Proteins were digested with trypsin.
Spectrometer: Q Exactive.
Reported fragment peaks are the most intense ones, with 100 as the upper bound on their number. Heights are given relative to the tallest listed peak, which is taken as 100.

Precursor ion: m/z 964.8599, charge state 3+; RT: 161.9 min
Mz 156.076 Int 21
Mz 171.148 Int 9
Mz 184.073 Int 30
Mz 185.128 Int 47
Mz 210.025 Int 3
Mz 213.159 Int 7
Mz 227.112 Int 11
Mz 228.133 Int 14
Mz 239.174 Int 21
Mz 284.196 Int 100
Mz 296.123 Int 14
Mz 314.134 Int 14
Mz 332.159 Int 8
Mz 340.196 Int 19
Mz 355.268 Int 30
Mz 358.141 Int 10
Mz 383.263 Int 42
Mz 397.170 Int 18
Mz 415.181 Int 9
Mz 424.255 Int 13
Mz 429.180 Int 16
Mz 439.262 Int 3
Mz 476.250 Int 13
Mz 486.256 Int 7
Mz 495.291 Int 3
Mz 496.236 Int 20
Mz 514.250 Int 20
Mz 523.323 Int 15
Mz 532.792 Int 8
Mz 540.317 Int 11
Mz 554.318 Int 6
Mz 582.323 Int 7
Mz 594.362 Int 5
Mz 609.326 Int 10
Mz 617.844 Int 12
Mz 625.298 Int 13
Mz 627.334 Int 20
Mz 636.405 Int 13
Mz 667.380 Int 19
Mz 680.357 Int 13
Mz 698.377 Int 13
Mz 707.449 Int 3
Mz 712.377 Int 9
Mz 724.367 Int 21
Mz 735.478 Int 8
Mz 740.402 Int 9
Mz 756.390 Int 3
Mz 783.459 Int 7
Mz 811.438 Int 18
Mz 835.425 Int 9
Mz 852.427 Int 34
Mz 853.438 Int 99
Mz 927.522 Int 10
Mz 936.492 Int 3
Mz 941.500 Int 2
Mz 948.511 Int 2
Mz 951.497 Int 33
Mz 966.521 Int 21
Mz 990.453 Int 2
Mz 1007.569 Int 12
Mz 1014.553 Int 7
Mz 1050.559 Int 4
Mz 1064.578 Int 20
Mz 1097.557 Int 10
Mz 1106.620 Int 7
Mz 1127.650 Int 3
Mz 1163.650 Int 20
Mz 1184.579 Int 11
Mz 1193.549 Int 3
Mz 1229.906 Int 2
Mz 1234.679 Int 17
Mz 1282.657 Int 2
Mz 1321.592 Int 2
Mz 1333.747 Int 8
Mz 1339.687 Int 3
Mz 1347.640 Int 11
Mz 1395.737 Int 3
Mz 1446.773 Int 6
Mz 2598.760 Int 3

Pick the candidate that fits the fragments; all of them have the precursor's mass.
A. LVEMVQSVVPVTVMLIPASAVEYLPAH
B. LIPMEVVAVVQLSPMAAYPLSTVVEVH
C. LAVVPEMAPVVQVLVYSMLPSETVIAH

Answer: C
The counts of b and y ions that match are 4 for A, 2 for B and 20 for C.

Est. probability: 98%
Annotated peaks: 156.076 [y1] | 185.128 [b2] | 213.159 [internal-VL] | 227.112 [y2] | 228.133 [internal-VQ] | 284.196 [b3] | 296.123 [internal-PSE-H2O] | 314.134 [internal-PSE] | 332.159 [internal-SML] | 340.196 [y3] | 355.268 [a4] | 358.141 [internal-PEM] | 383.263 [b4] | 415.181 [internal-PSET] | 424.255 [internal-PVVQ] | 429.180 [internal-PEMA] | 439.262 [y4] | 514.250 [internal-PSETV] | 523.323 [internal-PVVQV] | 540.317 [y5] | 625.298 [internal-PEMAPV] | 627.334 [internal-PSETVI] | 636.405 [internal-PVVQVL] | 740.402 [b7] | 756.390 [y7] | 811.438 [b8] | 835.425 [y8-H2O] | 853.438 [y8] | 948.511 [y9-H2O] | 966.521 [y9] | 1007.569 [b10] | 1097.557 [y10] | 1106.620 [b11] | 1184.579 [y11] | 1234.679 [b12] | 1333.747 [b13] | 1347.640 [y12] | 1446.773 [precursor²⁺]